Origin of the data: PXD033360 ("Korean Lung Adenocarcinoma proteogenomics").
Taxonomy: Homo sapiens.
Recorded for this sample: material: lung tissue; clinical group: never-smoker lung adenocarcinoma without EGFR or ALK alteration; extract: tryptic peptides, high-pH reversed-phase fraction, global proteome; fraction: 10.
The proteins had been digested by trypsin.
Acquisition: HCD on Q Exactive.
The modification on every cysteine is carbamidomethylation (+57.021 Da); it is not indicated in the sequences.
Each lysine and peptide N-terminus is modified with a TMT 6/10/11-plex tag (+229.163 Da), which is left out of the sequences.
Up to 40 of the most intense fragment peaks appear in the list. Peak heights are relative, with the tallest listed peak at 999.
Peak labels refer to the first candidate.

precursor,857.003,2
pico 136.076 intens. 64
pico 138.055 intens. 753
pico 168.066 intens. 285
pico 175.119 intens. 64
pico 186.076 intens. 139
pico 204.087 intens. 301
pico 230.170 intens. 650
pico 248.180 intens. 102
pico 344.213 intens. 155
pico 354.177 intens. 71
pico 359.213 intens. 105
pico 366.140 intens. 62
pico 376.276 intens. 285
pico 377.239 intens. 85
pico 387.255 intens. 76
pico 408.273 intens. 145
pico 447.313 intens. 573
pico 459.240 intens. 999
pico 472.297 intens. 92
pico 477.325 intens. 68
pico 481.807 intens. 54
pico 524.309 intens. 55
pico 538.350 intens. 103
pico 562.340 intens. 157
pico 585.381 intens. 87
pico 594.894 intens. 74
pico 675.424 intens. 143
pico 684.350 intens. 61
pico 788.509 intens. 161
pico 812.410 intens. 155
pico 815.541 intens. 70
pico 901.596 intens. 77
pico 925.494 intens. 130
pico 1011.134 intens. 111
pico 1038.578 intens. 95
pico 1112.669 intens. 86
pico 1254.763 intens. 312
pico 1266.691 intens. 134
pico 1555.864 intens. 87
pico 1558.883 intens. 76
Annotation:
mz,ion
376.276,y1 +K
447.313,y2 +A
562.340,y3 +D
675.424,y4 +L
788.509,y5 +L
901.596,y6 +L
1254.763,y9 +PQQ
344.213,b1 +N
459.240,b2 +D
684.350,b4 +PQ
812.410,b5 +Q
925.494,b6 +L
1038.578,b7 +L
1266.691,b9 +LD
354.177,int PQQ
230.170,tag ion
Call: NDPQQLLLDAK
Probability: 0.99
Molecular formula: C70[13C]8H131N17[15N]2O23
Monoisotopic mass: 1711.9874 Da
Intensity explained: 57%
Source protein: Unconventional myosin-Vb (MYO5B, Q9ULV0)
Position in protein: 1805-1815
Species: Homo sapiens
Measured neutral mass: 1711.991 Da